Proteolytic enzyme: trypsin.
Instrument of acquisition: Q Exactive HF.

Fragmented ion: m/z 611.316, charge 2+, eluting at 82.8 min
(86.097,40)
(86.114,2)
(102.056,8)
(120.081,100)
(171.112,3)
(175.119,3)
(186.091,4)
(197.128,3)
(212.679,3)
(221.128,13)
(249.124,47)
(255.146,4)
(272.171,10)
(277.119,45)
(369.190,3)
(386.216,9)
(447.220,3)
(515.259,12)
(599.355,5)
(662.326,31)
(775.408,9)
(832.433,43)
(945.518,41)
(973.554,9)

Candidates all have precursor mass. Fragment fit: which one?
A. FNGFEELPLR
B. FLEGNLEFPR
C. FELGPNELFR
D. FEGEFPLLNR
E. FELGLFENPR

Option: E; peptide: FELGLFENPR.

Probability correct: 99%
Marked peaks: y1 +R at 175.119 | y2 +P at 272.171 | y3 +N at 386.216 | y4 +E at 515.259 | y5 +F at 662.326 | y6 +L at 775.408 | y7 +G at 832.433 | y8 +L at 945.518 | b2 +FE at 277.119 | b4 +LG at 447.220 | y2-NH3 at 255.146 | y3-NH3 at 369.190 | a2 at 249.124 | int LG at 171.112 | L/I immonium at 86.097 | E immonium at 102.056 | F immonium at 120.081